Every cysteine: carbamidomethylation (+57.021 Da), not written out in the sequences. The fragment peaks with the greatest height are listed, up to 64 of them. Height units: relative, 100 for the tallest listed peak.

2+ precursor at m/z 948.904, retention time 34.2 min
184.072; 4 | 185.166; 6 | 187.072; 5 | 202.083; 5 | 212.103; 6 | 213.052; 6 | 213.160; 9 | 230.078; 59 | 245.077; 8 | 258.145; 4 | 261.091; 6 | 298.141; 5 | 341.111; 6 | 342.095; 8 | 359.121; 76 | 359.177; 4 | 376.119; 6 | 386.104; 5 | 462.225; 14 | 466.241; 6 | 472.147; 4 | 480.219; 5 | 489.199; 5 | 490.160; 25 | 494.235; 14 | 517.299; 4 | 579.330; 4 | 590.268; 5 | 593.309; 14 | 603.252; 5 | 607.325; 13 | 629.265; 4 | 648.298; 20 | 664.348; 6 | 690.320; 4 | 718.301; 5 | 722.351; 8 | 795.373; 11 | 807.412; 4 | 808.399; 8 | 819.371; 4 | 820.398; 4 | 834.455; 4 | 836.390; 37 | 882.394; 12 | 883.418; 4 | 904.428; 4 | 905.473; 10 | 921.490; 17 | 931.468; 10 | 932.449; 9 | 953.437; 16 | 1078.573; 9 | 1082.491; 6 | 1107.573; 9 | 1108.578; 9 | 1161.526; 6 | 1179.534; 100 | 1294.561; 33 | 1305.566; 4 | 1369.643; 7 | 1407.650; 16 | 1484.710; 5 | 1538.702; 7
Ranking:
1. NDEMLDPEASFWGEEK (prob. 0.99)
Modifications: none
Molecular formula: C82H117N19O31S
Calculated mass: 1895.7884 Da
Share of listed intensity explained: 63%
Cleavages seen: 11 of 15
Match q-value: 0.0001
Observed mass: 1895.793 Da
Explained peaks: internal GE (187.07) | a2 (202.08) | b2-NH3 (213.05) | b2 (230.08) | internal DE (245.08) | y2-H2O (258.15) | internal EM (261.09) | internal PEA (298.14) | b3-H2O (341.11) | b3-NH3 (342.10) | b3 (359.12) | internal DEM (376.12) | y4 (462.23) | b4-H2O (472.15) | internal DEML (489.20) | b4 (490.16) | y10²⁺ (590.27) | b5 (603.25) | y5 (648.30) | y6 (795.37) | y7 (882.39) | y8 (953.44) | y9 (1082.49) | y10-H2O (1161.53) | y10 (1179.53) | y11 (1294.56) | y12 (1407.65) | y13 (1538.70)

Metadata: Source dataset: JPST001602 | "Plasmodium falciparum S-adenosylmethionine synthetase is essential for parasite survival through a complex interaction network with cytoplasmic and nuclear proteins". Recorded for this sample: organism: Plasmodium falciparum; strain: NF54; extract: streptavidin pull-down of biotinylated proteins; method: nanoLC-MS/MS Orbitrap Exploris 480 DDA positive mode. Protein digestion was performed with trypsin. Precursors were fragmented using HCD.